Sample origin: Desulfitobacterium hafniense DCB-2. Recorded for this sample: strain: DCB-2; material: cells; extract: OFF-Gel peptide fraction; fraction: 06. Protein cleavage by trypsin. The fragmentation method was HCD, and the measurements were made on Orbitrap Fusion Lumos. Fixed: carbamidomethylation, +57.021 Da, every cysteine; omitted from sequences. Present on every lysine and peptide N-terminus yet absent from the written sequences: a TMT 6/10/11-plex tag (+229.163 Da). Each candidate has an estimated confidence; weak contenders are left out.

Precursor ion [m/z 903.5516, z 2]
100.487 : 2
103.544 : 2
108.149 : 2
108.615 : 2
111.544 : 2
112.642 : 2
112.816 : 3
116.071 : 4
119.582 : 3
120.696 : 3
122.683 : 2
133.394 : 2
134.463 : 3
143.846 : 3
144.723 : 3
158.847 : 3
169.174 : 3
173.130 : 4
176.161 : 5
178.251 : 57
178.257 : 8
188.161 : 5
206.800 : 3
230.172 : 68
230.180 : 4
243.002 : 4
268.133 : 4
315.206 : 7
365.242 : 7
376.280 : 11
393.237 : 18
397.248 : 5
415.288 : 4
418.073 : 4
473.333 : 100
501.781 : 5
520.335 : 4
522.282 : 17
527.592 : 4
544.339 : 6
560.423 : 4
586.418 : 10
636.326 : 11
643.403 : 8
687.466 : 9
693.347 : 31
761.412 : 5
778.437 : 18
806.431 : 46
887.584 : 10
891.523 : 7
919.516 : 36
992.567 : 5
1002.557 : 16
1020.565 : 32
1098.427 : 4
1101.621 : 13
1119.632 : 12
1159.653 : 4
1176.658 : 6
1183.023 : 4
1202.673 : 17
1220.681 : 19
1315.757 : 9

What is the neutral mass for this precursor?
The expression (m/z − 1.00728) × 2 evaluates to 1805.089 Da.

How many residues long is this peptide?
It has 12 residues.

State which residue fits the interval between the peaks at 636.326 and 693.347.
They sit 57.021 apart, and that matches glycine (G) (residue mass 57.021).

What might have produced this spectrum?
1. YENGLLTVTLPK (prob. 0.99)

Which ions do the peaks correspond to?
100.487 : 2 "none"
103.544 : 2 "none"
108.149 : 2 "none"
108.615 : 2 "none"
111.544 : 2 "none"
112.642 : 2 "none"
112.816 : 3 "none"
116.071 : 4 "none"
119.582 : 3 "none"
120.696 : 3 "none"
122.683 : 2 "none"
133.394 : 2 "none"
134.463 : 3 "none"
143.846 : 3 "none"
144.723 : 3 "none"
158.847 : 3 "none"
169.174 : 3 "none"
173.130 : 4 "none"
176.161 : 5 "none"
178.251 : 57 "none"
178.257 : 8 "none"
188.161 : 5 "none"
206.800 : 3 "none"
230.172 : 68 "whole tag"
230.180 : 4 "none"
243.002 : 4 "none"
268.133 : 4 "none"
315.206 : 7 "none"
365.242 : 7 "a1+"
376.280 : 11 "y1+"
393.237 : 18 "b1+"
397.248 : 5 "none"
415.288 : 4 "none"
418.073 : 4 "none"
473.333 : 100 "y2+"
501.781 : 5 "none"
520.335 : 4 "none"
522.282 : 17 "b2+"
527.592 : 4 "none"
544.339 : 6 "none"
560.423 : 4 "none"
586.418 : 10 "y3+"
636.326 : 11 "b3+"
643.403 : 8 "none"
687.466 : 9 "y4+"
693.347 : 31 "b4+"
761.412 : 5 "none"
778.437 : 18 "a5+"
806.431 : 46 "b5+"
887.584 : 10 "y6+"
891.523 : 7 "a6+"
919.516 : 36 "b6+"
992.567 : 5 "a7+"
1002.557 : 16 "b7-H2O+"
1020.565 : 32 "b7+"
1098.427 : 4 "none"
1101.621 : 13 "b8-H2O+"
1119.632 : 12 "b8+"
1159.653 : 4 "none"
1176.658 : 6 "none"
1183.023 : 4 "none"
1202.673 : 17 "b9-H2O+"
1220.681 : 19 "b9+"
1315.757 : 9 "b10-H2O+"

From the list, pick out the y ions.
y1, y2, y3, y4 and y6.